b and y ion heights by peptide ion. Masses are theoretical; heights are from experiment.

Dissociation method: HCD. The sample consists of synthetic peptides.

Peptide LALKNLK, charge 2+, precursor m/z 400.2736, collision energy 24
147.113 (32) "y1"
185.128 (54) "b2"
308.213 (27) "y5++"
343.732 (64) "y6++"
374.240 (10) "y3"
502.335 (20) "y4"
615.419 (100) "y5"
653.434 (10) "b6"
686.456 (57) "y6"

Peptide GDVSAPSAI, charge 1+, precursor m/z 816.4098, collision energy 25
203.139 (1) "y2"
272.124 (1) "b3"
290.171 (2) "y3"
359.156 (1) "b4"
387.224 (100) "y4"
430.193 (8) "b5"
458.261 (9) "y5"
527.246 (2) "b6"
545.293 (2) "y6"
614.278 (2) "b7"
644.361 (1) "y7"
685.315 (7) "b8"

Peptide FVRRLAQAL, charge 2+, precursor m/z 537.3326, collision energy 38
132.102 (100) "y1"
203.139 (67) "y2"
247.144 (21) "b2"
280.177 (53) "b4++"
331.198 (4) "y3"
336.719 (9) "b5++"
372.237 (73) "b6++"
403.245 (12) "b3"
414.264 (24) "y7++"
436.267 (48) "b7++"
463.798 (17) "y8++"
471.785 (17) "b8++"
559.346 (5) "b4"
671.420 (30) "y6"
672.430 (14) "b5"
743.468 (29) "b6"
827.521 (21) "y7"

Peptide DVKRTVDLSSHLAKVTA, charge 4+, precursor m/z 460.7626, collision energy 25
191.103 (25) "y2"
215.103 (10) "b2"
250.153 (1) "b4++"
290.171 (2) "y3"
300.677 (2) "b5++"
301.697 (10) "y6++"
350.211 (8) "b6++"
370.227 (7) "y7++"
407.725 (12) "b7++"
413.554 (35) "b11+++"
413.743 (5) "y8++"
414.235 (5) "y12+++"
418.266 (7) "y4"
451.249 (12) "b12+++"
457.259 (9) "y9++"
464.267 (3) "b8++"
474.928 (4) "b13+++"
489.303 (40) "y5"
499.951 (11) "y14+++"
507.783 (3) "b9++"
513.801 (15) "y10++"
517.626 (14) "b14+++"
542.649 (100) "y15+++"
550.649 (20) "b15+++"
551.299 (20) "b10++"
571.314 (16) "y11++"
575.672 (7) "y16+++"
584.332 (6) "b16+++"
600.346 (6) "b5"
602.387 (21) "y6"
619.828 (32) "b11++"
676.370 (4) "b12++"
711.889 (10) "b13++"
775.936 (5) "b14++"
814.442 (2) "b7"
1101.590 (2) "b10"

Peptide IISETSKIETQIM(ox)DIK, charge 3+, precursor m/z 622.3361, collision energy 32
147.113 (14) "y1"
227.175 (20) "b2"
260.197 (20) "y2"
375.224 (3) "y3"
522.259 (8) "y4"
635.343 (3) "y5"
661.355 (3) "y11++"
711.879 (12) "y12++"
763.402 (2) "y6"
776.400 (9) "y13++"
819.916 (100) "y14++"
864.450 (12) "y7"
876.458 (20) "y15++"
993.492 (24) "y8"
1106.576 (22) "y9"
1234.671 (3) "y10"
1321.703 (3) "y11"

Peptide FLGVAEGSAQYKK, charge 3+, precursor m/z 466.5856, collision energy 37
147.113 (44) "y1"
261.160 (32) "b2"
275.208 (41) "y2"
318.181 (17) "b3"
391.214 (15) "y7++"
438.271 (40) "y3"
455.735 (7) "y8++"
491.254 (23) "y9++"
540.788 (10) "y10++"
566.330 (21) "y4"
569.299 (8) "y11++"
637.367 (22) "y5"
724.399 (22) "y6"
781.420 (100) "y7"
910.463 (41) "y8"
981.500 (65) "y9"

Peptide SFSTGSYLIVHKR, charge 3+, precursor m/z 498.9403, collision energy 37
175.119 (34) "y1"
220.640 (4) "y3++"
235.108 (25) "b2"
303.214 (17) "y2"
326.716 (6) "y5++"
383.258 (11) "y6++"
440.273 (43) "y3"
464.790 (5) "y7++"
508.306 (4) "y8++"
536.817 (16) "y9++"
539.341 (72) "y4"
587.341 (11) "y10++"
630.857 (13) "y11++"
652.425 (100) "y5"
765.509 (63) "y6"
928.573 (28) "y7"
1015.605 (11) "y8"
1072.626 (37) "y9"

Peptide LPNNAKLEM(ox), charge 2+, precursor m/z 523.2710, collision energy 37
166.053 (78) "y1"
211.144 (18) "b2"
295.096 (17) "y2"
319.685 (2) "b6++"
325.187 (3) "b3"
408.180 (19) "y3"
439.230 (2) "b4"
466.729 (100) "y8++"
510.267 (9) "b5"
536.275 (41) "y4"
607.312 (39) "y5"
638.362 (21) "b6"
721.355 (55) "y6"
835.398 (89) "y7"
880.489 (4) "b8"
932.451 (18) "y8"

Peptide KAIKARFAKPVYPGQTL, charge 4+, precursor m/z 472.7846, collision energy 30
132.102 (100) "y1"
200.139 (6) "b2"
233.150 (54) "y2"
296.192 (2) "b8+++"
313.223 (7) "b3"
338.891 (2) "b9+++"
371.241 (3) "b10+++"
404.264 (6) "b11+++"
443.785 (8) "b8++"
458.619 (19) "b12+++"
490.970 (10) "b13+++"
507.832 (12) "b9++"
509.977 (70) "b14+++"
552.663 (54) "b15+++"
586.346 (60) "b16+++"
587.345 (7) "y16+++"
605.893 (14) "b11++"
687.424 (51) "b12++"
764.462 (15) "b14++"
828.491 (9) "b15++"
886.562 (5) "b8"

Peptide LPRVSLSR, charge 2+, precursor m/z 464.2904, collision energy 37
175.119 (100) "y1"
262.151 (25) "y2"
375.235 (33) "y3"
553.346 (25) "b5"
666.430 (35) "b6"
753.462 (26) "b7"

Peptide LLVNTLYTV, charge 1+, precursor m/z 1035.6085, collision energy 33
118.086 (1) "y1"
219.134 (11) "y2"
227.175 (100) "b2"
326.244 (31) "b3"
382.197 (6) "y3"
440.287 (14) "b4"
541.334 (53) "b5"
654.419 (8) "b6"
817.482 (2) "b7"

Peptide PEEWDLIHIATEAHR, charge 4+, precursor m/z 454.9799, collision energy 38
156.593 (16) "y2++"
175.119 (46) "y1"
192.111 (13) "y3++"
227.103 (38) "b2"
312.178 (39) "y2"
356.145 (31) "b3"
383.215 (51) "y3"
467.746 (26) "y8++"
510.743 (18) "b8++"
512.258 (21) "y4"
524.288 (5) "y9++"
542.225 (6) "b4"
567.285 (6) "b9++"
613.305 (24) "y5"
638.344 (8) "y11++"
657.251 (24) "b5"
684.342 (100) "y6"
770.336 (10) "b6"
797.426 (51) "y7"
883.420 (6) "b7"
934.485 (27) "y8"
1047.569 (5) "y9"